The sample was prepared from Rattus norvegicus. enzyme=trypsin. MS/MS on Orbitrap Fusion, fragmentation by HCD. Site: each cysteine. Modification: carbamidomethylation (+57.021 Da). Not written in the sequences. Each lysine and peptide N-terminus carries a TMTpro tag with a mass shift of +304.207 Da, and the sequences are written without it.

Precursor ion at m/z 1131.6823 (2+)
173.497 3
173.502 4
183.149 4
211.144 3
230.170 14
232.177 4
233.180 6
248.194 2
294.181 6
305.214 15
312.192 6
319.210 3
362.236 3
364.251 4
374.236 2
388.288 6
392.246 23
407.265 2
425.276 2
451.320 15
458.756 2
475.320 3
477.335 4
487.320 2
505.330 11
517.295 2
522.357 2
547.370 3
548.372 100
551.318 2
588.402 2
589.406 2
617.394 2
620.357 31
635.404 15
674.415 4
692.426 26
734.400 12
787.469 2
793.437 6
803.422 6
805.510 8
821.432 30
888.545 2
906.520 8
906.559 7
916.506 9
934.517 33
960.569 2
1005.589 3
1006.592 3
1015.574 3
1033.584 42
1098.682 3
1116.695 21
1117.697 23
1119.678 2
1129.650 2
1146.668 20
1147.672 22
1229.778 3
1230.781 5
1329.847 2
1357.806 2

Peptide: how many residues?
The peptide has 16 residues.

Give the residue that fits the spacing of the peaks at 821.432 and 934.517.
The observed gap, 113.085, agrees with the residue mass of leucine or isoleucine (L/I), 113.084.

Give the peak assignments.
451.320: y1, 548.372: y2, 635.404: y3, 692.426: y4, 805.510: y5, 906.559: y6, 1116.695: y8, 1229.778: y9, 392.246: b1, 505.330: b2, 620.357: b3, 734.400: b4, 821.432: b5, 934.517: b6, 1033.584: b7, 1146.668: b8, 617.394: y3-H2O, 674.415: y4-H2O, 888.545: y6-H2O, 1098.682: y8-H2O, 487.320: b2-H2O, 803.422: b5-H2O, 916.506: b6-H2O, 1015.574: b7-H2O, 1129.650: b8-NH3, 364.251: a1, 477.335: a2, 793.437: a5, 906.520: a6, 1005.589: a7, 183.149: LP-CO internal, 211.144: LP internal, 294.181: PLT-H2O internal, 312.192: PLT internal, 425.276: LPLT internal, 305.214: cleaved tag, 1006.592: a7 13C, 1117.697: y8 13C, 1147.672: b8 13C, 1230.781: y9 13C

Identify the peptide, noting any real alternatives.
SIDNSIVLPLTLGSPK
Estimated confidence: 99%
Not ruled out: -

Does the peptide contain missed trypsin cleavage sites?
The peptide contains none.